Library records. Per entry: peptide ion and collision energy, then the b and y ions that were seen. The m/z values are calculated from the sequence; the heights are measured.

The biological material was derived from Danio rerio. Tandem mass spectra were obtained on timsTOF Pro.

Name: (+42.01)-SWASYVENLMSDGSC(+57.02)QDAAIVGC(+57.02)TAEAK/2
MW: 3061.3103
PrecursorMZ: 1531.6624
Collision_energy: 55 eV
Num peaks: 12
347.1925 13 y3
418.2296 100 y4
474.1983 37 b4
637.2617 26 b5
736.3294 73 y7
736.3301 76 b6
835.3978 34 y8
865.3727 41 b7
948.4819 13 y9
1090.5562 14 y11
1092.4996 86 b9
1425.5991 16 b12

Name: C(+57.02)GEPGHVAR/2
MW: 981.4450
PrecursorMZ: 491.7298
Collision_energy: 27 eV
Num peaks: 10
218.0594 8 b2
345.2245 24 y3
347.1020 35 b3
482.2834 16 y4
501.1762 16 b5
539.3049 9 y5
636.3576 100 y6
638.2351 6 b6
765.4002 13 y7
822.4217 11 y8

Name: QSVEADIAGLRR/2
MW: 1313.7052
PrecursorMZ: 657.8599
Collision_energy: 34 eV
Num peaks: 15
315.1663 46 b3
331.2201 13 y2
444.2089 100 b4
444.3041 61 y3
501.3256 100 y4
515.2460 46 b5
572.3627 50 y5
630.2729 26 b6
685.4468 50 y6
743.3570 53 b7
800.4737 63 y7
871.5108 60 y8
1000.5534 31 y9
1099.6218 66 y10
1140.6007 31 b11

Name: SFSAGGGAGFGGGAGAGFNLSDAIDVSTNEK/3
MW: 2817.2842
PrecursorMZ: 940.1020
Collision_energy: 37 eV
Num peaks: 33
235.1077 17 b2
276.1554 47 y2
322.1397 18 b3
390.1983 20 y3
393.1768 37 b4
450.1983 51 b5
453.2324 34 y8++
491.2460 23 y4
564.2413 48 b7
578.2780 35 y5
635.2784 17 b8
646.3224 46 y12++
677.3464 20 y6
692.2998 17 b9
703.3439 36 y13++
792.3734 100 y7
805.3889 44 y15++
839.3682 21 b10
840.9074 9 y16++
905.4575 38 y8
933.4474 15 y19++
953.4112 17 b12
976.4946 12 y9
990.4689 44 y21++
1081.4697 17 b14
1091.5215 20 y10
1092.5138 37 y23++
1138.4912 9 b15
1178.5536 57 y11
1213.5646 17 y27++
1266.5498 7 b17
1291.6376 27 y12
1527.6611 38 b19

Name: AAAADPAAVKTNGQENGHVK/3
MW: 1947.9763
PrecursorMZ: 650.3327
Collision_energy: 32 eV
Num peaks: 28
214.1186 30 b3
246.1812 40 y2
285.1557 27 b4
383.2401 29 y3
400.1827 72 b5
440.2616 17 y4
491.7387 35 y9++
497.2354 13 b6
554.3045 11 y5
568.2726 26 b7
606.3100 45 y11++
639.3097 23 b8
655.8442 28 y12++
683.3471 15 y6
691.3628 35 y13++
726.8813 32 y14++
738.3781 19 b9
775.4077 93 y15++
811.4057 7 y7
832.9212 30 y16++
868.4272 29 y8
868.4398 45 y17++
903.9583 100 y18++
939.4769 19 y19++
982.4701 18 y9
1083.5178 28 y10
1211.6127 6 y11
1310.6812 18 y12

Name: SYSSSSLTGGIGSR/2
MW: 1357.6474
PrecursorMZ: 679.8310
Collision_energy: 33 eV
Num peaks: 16
251.1026 25 b2
262.1510 17 y2
319.1725 25 y3
338.1347 21 b3
432.2565 4 y4
489.2780 10 y5
512.1987 10 b5
546.2994 18 y6
599.2308 6 b6
647.3471 100 y7
760.4312 26 y8
847.4632 14 y9
934.4952 11 y10
1021.5273 11 y11
1040.4895 19 b11
1108.5593 9 y12

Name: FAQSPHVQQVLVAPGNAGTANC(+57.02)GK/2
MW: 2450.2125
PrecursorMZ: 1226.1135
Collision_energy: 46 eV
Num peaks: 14
347.1714 100 b3
364.1649 29 y3
478.2079 82 y4
650.2927 67 y6
668.3151 42 b6
707.3141 29 y7
767.3835 49 b7
778.3512 67 y8
1046.4684 96 y11
1117.5055 22 y12
1122.5691 22 b10
1216.5739 98 y13
1235.6531 20 b11
1334.7216 53 b12

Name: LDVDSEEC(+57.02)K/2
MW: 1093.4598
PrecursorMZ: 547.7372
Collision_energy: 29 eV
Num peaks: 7
436.1860 71 y3
443.2137 15 b4
565.2286 100 y4
652.2607 16 y5
767.2876 41 y6
866.3560 92 y7
981.3830 41 y8

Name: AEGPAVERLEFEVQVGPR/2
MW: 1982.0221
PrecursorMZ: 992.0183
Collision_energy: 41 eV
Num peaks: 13
426.1983 37 b5
428.2616 47 y4
556.3202 58 y5
654.3093 89 b7
655.3886 100 y6
784.4312 93 y7
810.4105 21 b8
931.4996 67 y8
1052.5371 46 b10
1173.6262 21 y10
1328.6481 16 b12
1329.7274 19 y11
1555.7751 16 b14